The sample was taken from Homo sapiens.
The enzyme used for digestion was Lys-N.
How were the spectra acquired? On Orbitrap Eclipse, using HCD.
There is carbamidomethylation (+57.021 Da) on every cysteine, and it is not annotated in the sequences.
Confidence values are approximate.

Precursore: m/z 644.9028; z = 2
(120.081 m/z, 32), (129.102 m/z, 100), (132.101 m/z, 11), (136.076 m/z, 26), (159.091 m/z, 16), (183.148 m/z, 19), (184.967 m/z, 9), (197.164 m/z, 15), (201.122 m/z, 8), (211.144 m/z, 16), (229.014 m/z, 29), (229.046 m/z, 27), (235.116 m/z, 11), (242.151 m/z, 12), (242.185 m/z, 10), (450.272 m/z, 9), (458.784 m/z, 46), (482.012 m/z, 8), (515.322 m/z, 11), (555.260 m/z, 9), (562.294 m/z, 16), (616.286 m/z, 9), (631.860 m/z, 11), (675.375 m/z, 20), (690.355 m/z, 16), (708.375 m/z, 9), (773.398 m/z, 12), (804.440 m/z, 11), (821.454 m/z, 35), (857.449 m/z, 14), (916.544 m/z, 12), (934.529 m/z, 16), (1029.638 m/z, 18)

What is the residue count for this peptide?
It has 11 residues.

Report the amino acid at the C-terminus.
That is leucine or isoleucine (L/I).

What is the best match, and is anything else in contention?
KLILPHVDIQL
Chance of being right: 99%

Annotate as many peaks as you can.
132.10  y(1)+
821.45  y(7)+
934.53  y(8)+
242.19  b(2)+
916.54  b(8)+
458.78  b(8)++
1029.64  b(9)+
515.32  b(9)++
450.27  b(8)-NH3++
562.29  int(PHVDI)
690.36  int(PHVDIQ)

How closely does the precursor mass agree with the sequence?
Theoretical m/z = 644.9030, thus error = -0.3 ppm.

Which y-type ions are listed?
y1, y7 and y8.